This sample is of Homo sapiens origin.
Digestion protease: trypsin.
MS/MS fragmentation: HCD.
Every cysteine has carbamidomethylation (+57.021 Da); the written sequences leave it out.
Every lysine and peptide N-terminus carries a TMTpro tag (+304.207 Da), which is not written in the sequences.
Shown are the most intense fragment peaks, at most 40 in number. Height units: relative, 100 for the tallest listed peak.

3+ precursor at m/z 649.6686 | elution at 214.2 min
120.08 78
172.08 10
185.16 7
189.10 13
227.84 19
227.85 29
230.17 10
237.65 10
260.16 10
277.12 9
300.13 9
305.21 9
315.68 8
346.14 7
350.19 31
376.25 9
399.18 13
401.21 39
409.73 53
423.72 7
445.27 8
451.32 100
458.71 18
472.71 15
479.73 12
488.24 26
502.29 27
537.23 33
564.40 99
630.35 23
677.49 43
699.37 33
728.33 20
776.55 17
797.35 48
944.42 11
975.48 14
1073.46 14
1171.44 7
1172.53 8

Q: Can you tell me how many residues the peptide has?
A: Residue count: 11.

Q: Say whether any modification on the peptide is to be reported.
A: Yes, the peptide bears phosphorylation on S2 and phosphorylation on S5.

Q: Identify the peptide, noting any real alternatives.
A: AS[+79.9663]GQS[+79.9663]FEVILK
P(correct): 99%

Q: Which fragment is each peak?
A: 451.32 is y1; 564.40 is y2; 120.08 is imm. F; 797.35 is b5-H3PO4; 677.49 is y3; 502.29 is b3-H3PO4; 630.35 is b4-H3PO4; 728.33 is b4; 776.55 is y4; 1073.46 is b7-H3PO4; 944.42 is b6-H3PO4; 376.25 is b1; 305.21 is whole tag; 277.12 is int FE; 445.27 is b2-H3PO4; 1172.53 is b8-H3PO4; 1171.44 is b7

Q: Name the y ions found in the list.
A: y1, y2, y3 and y4.

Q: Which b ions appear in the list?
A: b1, b4 and b7.

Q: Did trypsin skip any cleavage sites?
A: No.